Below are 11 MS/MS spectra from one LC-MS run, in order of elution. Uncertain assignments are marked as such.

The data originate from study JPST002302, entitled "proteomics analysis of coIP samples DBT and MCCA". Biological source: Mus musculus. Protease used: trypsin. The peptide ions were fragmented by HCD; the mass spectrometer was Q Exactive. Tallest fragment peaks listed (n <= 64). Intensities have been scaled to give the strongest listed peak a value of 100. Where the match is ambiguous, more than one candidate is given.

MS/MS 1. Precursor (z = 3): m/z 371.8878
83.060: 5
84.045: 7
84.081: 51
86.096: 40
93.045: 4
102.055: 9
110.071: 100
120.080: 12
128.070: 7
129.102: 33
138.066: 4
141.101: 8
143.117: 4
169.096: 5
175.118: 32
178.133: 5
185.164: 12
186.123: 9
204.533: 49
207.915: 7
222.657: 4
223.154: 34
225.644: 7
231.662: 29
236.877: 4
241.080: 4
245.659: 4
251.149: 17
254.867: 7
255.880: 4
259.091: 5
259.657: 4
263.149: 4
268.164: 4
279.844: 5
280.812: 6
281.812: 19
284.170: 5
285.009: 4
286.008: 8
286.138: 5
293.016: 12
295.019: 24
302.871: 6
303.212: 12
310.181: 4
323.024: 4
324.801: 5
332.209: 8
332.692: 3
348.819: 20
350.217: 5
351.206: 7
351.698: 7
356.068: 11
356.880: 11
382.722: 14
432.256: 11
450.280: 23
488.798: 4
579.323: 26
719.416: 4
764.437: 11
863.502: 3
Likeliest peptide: HIVK(+57.02)EFKR, probability 75% / none of these, probability 25%
Peaks accounted for:
84.045 immonium E-H2O
84.081 immonium K-NH3
86.096 immonium L/I
102.055 immonium E
110.071 immonium H
120.080 immonium F
175.118 y1
223.154 a2
225.644 y3^2
251.149 b2
259.657 b4-NH3^2
303.212 y2
332.209 b3-H2O
332.692 b5^2
350.217 b3
382.722 y5^2
432.256 y6^2
450.280 y3
488.798 y7^2
579.323 y4
764.437 y5
863.502 y6

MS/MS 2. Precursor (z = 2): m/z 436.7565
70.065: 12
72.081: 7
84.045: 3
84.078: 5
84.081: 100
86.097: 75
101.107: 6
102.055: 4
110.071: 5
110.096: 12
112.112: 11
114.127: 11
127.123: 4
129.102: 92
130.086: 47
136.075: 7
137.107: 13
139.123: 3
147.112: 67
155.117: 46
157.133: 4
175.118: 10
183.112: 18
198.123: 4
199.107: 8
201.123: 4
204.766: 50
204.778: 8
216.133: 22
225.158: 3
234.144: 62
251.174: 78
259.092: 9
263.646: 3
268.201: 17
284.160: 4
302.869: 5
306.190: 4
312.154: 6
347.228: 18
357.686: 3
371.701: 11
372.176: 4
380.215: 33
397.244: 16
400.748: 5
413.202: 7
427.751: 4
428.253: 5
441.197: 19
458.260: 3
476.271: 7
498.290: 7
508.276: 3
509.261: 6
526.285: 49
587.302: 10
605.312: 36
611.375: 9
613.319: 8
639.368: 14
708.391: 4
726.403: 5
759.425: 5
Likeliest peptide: (+26.02)-LKEEISK, probability 90%
Intensity explained: 75%
Peaks accounted for:
84.045 immonium E-H2O
84.081 immonium K-NH3
86.097 immonium L/I
101.107 immonium K
102.055 immonium E
112.112 a1
129.102 y1-H2O
130.086 y1-NH3
147.112 y1
183.112 IS-H2O internal
201.123 IS internal
216.133 y2-H2O
234.144 y2
251.174 b2-NH3
259.092 EE internal
263.646 b4^2
268.201 b2
347.228 y3
372.176 EEI internal
380.215 b3-NH3
397.244 b3
427.751 p-H2O^2
428.253 p-H2O^2 13C
458.260 y4-H2O
476.271 y4
498.290 a4
508.276 b4-H2O
509.261 b4-NH3
526.285 b4
587.302 y5-H2O
605.312 y5
611.375 a5
639.368 b5
708.391 b6-H2O
726.403 b6

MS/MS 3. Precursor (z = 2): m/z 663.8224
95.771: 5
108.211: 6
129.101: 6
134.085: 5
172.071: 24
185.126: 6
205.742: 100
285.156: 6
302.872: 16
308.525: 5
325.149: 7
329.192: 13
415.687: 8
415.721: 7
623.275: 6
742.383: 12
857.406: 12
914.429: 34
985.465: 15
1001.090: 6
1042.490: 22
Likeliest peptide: GGGLGQGVQ(+0.98)GDAGPR, probability 80% / none of these, probability 20%
Peaks accounted for:
172.071 b3
285.156 b4
329.192 y3
857.406 y9
985.465 y10
1042.490 y11

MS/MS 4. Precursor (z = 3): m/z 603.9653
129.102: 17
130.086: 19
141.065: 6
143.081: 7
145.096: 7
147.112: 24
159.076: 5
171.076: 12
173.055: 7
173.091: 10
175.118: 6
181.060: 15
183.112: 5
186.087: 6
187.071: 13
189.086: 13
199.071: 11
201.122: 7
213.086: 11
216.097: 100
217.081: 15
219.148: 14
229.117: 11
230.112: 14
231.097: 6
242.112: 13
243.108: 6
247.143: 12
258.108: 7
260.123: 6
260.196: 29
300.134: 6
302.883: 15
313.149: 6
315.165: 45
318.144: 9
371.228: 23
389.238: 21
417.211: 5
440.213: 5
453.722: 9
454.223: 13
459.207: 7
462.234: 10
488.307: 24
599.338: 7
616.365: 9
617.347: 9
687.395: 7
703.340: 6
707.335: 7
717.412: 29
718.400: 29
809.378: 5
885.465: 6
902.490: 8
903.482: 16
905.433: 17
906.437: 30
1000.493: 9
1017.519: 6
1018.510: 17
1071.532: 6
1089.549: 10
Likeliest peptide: SQVFSTAADGQ(+0.98)TQVEIK, probability 80% / SQVFSTAADGQTQ(+0.98)VEIK, probability 15%
Peaks accounted for, assuming the first:
129.102 y1-H2O
130.086 y1-NH3
143.081 AA internal
145.096 TA-CO internal
147.112 y1
159.076 AD-CO internal
171.076 ST-H2O internal
173.055 DG internal
173.091 TA internal
187.071 AD internal
189.086 ST internal
199.071 b2-NH3
201.122 VE-CO internal
213.086 Q(+0.98)T-H2O internal
216.097 b2
219.148 VF-CO internal
229.117 VE internal
230.112 TQ internal
231.097 Q(+0.98)T internal
242.112 STA-H2O internal
247.143 VF internal
258.108 AAD internal
260.123 STA internal
260.196 y2
315.165 b3
371.228 y3-H2O
389.238 y3
462.234 b4
488.307 y4
599.338 y5-NH3
616.365 y5
703.340 b7-H2O
717.412 y6
885.465 y8-H2O
903.482 y8
1000.493 y9-H2O
1018.510 y9
1071.532 y10-H2O
1089.549 y10

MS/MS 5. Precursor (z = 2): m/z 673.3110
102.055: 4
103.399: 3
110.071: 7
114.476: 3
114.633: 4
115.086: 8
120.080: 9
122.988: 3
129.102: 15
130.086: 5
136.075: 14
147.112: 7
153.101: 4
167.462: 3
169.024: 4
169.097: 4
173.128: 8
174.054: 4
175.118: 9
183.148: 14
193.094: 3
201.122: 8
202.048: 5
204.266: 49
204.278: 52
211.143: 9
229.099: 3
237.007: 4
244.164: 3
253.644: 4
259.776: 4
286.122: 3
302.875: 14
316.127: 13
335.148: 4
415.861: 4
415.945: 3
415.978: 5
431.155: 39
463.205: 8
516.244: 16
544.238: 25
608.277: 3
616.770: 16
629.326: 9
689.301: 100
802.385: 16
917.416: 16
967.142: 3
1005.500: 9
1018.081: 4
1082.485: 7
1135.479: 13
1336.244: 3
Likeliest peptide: LPW(+31.99)DIPEQC(+57.02)R, probability 90%
Chemical formula: C58H88N16O19S; Intensity explained: 47%
Peaks accounted for:
102.055 immonium E
175.118 y1
183.148 a2
211.143 b2
335.148 y2
431.155 PW(+31.99)D internal
463.205 y3
516.244 a4
544.238 b4
616.770 y9^2
689.301 y5
802.385 y6
917.416 y7
1135.479 y8

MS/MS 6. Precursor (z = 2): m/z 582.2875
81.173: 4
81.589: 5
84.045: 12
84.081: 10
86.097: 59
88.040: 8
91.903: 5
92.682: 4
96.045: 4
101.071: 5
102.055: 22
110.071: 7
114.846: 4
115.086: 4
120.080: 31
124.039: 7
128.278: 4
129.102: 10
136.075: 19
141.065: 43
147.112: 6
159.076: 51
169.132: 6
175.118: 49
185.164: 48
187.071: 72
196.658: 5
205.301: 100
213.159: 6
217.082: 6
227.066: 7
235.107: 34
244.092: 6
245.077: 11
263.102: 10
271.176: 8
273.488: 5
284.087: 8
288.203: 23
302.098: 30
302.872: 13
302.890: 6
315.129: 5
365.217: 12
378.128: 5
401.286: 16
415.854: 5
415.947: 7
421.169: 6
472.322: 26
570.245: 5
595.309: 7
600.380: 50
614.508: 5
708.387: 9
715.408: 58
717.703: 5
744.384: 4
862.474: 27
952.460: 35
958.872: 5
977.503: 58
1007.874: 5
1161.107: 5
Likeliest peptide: GEDFDQALLR, probability 99%
Chemical formula: C50H78N14O18; Intensity explained: 61%
Peaks accounted for:
84.045 immonium E-H2O
86.097 immonium L/I
88.040 immonium D
101.071 immonium Q
102.055 immonium E
120.080 immonium F
159.076 a2
175.118 y1
187.071 b2
217.082 ED-CO internal
227.066 ED-H2O internal
235.107 DF-CO internal
244.092 DQ internal
245.077 ED internal
263.102 DF internal
271.176 y2-NH3
284.087 b3-H2O
288.203 y2
302.098 b3
315.129 DQA internal
378.128 DFD internal
401.286 y3
472.322 y4
600.380 y5
715.408 y6
862.474 y7
977.503 y8

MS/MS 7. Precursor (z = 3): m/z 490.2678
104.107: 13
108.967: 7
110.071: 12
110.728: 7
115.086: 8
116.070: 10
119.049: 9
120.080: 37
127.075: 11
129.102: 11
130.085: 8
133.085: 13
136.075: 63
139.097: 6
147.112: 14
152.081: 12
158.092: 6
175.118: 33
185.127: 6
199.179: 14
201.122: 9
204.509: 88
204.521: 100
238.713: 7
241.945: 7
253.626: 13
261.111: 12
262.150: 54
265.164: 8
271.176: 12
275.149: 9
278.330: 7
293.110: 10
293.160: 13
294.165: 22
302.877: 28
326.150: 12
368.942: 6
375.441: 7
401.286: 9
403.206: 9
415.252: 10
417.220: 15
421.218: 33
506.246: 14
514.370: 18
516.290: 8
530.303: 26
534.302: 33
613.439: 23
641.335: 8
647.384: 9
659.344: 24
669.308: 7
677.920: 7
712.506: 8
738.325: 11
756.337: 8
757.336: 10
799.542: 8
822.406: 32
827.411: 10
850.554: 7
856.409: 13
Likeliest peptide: (+42.01)-HLQIIYEINQR, probability 80% / none of these, probability 20%
Peaks accounted for:
110.071 immonium H
136.075 immonium Y
152.081 a1
158.092 y1-NH3
175.118 y1
265.164 a2
275.149 b2-H2O
293.160 b2
403.206 b3-H2O
417.220 y3
421.218 b3
516.290 b4-H2O
530.303 y4
534.302 b4
641.335 y5-H2O
647.384 b5
659.344 y5
822.406 y6

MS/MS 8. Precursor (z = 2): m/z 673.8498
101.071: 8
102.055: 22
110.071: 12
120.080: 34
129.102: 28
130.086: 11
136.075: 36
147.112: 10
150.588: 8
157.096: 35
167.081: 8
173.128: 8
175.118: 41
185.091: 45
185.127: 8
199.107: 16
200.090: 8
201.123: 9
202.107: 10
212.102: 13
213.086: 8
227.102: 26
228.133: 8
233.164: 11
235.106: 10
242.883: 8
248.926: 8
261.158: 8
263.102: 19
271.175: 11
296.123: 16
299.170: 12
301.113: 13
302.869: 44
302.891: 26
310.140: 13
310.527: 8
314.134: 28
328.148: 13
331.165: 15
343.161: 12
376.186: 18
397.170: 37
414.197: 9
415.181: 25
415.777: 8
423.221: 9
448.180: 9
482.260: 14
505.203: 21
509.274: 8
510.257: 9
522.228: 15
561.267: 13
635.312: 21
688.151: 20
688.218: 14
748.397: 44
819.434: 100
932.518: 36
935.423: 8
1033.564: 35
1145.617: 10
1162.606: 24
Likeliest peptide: SPETIALIW(+31.99)ER, probability 90%
Chemical formula: C60H95N15O20; Intensity explained: 53%
Peaks accounted for:
102.055 immonium E
157.096 a2
167.081 b2-H2O
175.118 y1
185.091 b2
185.127 IA internal
199.107 PE-CO internal
227.102 PE internal
296.123 b3-H2O
310.140 PET-H2O internal
314.134 b3
328.148 PET internal
397.170 b4-H2O
415.181 b4
505.203 y3-NH3
510.257 b5-H2O
522.228 y3
635.312 y4
748.397 y5
819.434 y6
932.518 y7
1033.564 y8
1162.606 y9

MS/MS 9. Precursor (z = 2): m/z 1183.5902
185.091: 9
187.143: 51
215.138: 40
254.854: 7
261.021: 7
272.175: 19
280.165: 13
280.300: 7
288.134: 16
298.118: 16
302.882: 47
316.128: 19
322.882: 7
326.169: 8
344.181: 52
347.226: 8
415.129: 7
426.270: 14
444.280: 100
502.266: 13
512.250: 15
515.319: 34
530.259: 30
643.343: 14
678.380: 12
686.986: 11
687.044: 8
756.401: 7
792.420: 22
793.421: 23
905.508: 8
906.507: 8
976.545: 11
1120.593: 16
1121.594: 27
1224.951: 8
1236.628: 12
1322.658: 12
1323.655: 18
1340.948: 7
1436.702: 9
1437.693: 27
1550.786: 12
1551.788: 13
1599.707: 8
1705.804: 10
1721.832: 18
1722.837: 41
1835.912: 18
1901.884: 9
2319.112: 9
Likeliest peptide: TLEWIGDINSDGSAINYAPSIK isolated at M+2, probability 75% / TLEWIGDIN(+0.98)SDGSAINYAPSIK isolated at M+1, probability 20%
Peaks accounted for, assuming the first:
185.091 PS internal
187.143 a2
215.138 b2
288.134 EW-CO internal
298.118 EW-H2O internal
316.128 EW internal
326.169 b3-H2O
344.181 b3
347.226 y3
426.270 y4-H2O
444.280 y4
502.266 a4
512.250 b4-H2O
515.319 y5
530.259 b4
643.343 b5
678.380 y6
792.420 y7
793.421 y7 13C
905.508 y8
906.507 y8 13C
976.545 y9
1120.593 y11
1121.594 y11 13C
1322.658 y13
1323.655 y13 13C
1436.702 y14
1437.693 y14 13C
1721.832 y17
1722.837 y17 13C

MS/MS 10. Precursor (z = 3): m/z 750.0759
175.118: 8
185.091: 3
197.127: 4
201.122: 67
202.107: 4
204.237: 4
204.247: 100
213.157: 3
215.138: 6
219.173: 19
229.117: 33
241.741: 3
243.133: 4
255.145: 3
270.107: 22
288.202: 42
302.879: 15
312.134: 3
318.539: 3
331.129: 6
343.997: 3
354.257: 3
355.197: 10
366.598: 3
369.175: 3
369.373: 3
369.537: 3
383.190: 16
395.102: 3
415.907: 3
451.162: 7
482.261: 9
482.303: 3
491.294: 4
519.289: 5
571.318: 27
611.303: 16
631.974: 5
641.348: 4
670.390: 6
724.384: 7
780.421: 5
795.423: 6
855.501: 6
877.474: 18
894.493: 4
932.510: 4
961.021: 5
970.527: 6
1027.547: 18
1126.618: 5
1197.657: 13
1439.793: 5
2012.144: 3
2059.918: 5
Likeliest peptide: DIVPGDIVEIAVGDK(+57.02)VPADIR, probability 75% / none of these, probability 25%
Peaks accounted for:
175.118 y1
197.127 VP internal
201.122 a2
213.157 IV internal
215.138 EI-CO internal
229.117 b2
243.133 EI internal
270.107 PGD internal
288.202 y2
369.175 VPGD internal
383.190 PGDI internal
482.261 b5
571.318 y5
611.303 PGDIVE internal
670.390 y6
855.501 y7
961.021 y18^2
970.527 y8
1027.547 y9
1126.618 y10
1197.657 y11
1439.793 y13

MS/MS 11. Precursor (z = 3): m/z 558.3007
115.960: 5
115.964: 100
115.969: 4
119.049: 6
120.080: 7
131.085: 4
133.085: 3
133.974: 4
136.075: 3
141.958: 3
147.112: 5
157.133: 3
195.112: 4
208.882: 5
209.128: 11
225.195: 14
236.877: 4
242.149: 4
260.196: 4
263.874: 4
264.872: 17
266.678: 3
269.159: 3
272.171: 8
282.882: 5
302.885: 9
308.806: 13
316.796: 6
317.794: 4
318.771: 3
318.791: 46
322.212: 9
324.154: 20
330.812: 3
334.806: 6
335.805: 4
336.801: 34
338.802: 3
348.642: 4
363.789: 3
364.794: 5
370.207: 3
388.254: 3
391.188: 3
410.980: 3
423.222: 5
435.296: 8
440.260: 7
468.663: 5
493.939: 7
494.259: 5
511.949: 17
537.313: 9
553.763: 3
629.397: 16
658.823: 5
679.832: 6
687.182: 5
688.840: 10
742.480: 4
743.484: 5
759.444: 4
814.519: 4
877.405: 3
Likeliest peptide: no peptide assigned